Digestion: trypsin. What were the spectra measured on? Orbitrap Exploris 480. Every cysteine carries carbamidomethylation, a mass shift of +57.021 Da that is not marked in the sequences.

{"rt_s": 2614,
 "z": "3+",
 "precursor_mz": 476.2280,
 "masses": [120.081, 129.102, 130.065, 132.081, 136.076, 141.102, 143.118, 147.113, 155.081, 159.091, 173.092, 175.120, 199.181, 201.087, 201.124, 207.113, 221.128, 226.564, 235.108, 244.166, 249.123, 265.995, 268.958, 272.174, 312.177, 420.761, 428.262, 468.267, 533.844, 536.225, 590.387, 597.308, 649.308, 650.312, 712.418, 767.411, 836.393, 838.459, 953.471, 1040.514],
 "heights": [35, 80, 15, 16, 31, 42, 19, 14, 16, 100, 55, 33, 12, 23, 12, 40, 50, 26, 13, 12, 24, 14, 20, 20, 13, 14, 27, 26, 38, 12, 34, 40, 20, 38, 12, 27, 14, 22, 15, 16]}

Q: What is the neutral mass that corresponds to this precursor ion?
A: From (m/z − 1.00728) × 3 we get 1425.662 Da.

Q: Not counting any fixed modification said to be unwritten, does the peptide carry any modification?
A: None.

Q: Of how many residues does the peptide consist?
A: Peptide length = 13 residues.

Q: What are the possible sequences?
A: AEWSDAGIEGVHR
Confidence in the match: secure, 99%

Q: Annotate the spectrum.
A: 159.091 = W immonium, 173.092 = a2, 175.120 = y1, 201.087 = b2, 312.177 = y2, 468.267 = y4, 597.308 = y5, 767.411 = y7, 838.459 = y8, 953.471 = y9, 1040.514 = y10

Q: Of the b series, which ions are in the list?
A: b2.

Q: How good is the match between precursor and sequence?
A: Theoretical m/z = 476.2285, thus error = -1.1 ppm.